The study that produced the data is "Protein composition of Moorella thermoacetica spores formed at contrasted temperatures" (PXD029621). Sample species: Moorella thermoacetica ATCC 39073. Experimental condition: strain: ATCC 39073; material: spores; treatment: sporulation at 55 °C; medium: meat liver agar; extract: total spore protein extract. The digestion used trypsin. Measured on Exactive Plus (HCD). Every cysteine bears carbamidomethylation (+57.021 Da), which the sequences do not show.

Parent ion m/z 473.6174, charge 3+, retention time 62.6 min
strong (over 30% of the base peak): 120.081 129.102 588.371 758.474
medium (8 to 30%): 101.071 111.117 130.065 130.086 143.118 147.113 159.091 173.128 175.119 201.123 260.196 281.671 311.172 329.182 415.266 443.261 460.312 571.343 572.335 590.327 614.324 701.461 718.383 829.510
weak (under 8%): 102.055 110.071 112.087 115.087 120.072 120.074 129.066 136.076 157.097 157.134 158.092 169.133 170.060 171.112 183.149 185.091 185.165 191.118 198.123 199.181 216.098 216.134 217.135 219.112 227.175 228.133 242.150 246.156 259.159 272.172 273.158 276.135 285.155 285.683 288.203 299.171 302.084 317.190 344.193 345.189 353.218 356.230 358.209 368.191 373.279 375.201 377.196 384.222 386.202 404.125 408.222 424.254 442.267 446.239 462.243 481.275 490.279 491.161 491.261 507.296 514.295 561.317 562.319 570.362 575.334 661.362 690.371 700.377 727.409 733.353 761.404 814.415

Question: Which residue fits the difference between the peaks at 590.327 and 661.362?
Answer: Subtraction gives 71.035, which matches the residue mass of alanine (A) (71.037).

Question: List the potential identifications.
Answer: SKGAVFAGIQSLLK
Assignment confidence: very strong

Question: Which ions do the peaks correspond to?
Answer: 147.113 -> y1, 260.196 -> y2, 373.279 -> y3, 460.312 -> y4, 588.371 -> y5, 701.461 -> y6, 758.474 -> y7, 829.510 -> y8, 415.266 -> y8²⁺, 216.134 -> b2, 273.158 -> b3, 344.193 -> b4, 443.261 -> b5, 590.327 -> b6, 661.362 -> b7, 718.383 -> b8, 129.102 -> y1-H2O, 130.086 -> y1-NH3, 570.362 -> y5-H2O, 571.343 -> y5-NH3, 285.683 -> y5-H2O²⁺, 198.123 -> b2-H2O, 700.377 -> b8-H2O, 129.066 -> int(GA), 143.118 -> int(AV-CO), 171.112 -> int(AV), 173.128 -> int(SL-CO), 191.118 -> int(FA-CO), 199.181 -> int(LL-CO), 201.123 -> int(SL), 216.098 -> int(QS), 219.112 -> int(FA), 227.175 -> int(LL), 228.133 -> int(GAV), 242.150 -> int(IQ), 276.135 -> int(FAG), 299.171 -> int(GIQ), 311.172 -> int(IQS-H2O), 329.182 -> int(IQS), 356.230 -> int(KGAV), 375.201 -> int(GAVF), 386.202 -> int(GIQS), 442.267 -> int(IQSL), 101.071 -> imm. Q, 120.081 -> imm. F